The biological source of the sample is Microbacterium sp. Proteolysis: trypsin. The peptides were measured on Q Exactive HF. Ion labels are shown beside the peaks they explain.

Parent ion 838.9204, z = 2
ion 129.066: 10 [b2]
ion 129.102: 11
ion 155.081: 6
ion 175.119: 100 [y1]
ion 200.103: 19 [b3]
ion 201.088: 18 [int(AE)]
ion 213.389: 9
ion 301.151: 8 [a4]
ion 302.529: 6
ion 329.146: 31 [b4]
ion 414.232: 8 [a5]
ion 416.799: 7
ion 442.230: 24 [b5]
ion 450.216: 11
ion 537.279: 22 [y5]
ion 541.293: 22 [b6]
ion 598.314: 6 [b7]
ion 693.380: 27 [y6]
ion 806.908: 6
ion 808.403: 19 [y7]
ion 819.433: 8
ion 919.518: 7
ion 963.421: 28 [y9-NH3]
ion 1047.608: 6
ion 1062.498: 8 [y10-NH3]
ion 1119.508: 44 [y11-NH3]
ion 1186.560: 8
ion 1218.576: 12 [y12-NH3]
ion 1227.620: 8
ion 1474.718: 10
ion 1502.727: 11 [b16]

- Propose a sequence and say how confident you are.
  {"GAAELVGVGDDRGSAFR": "very strong, 99%"}

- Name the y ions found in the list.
  y1, y5, y6 and y7.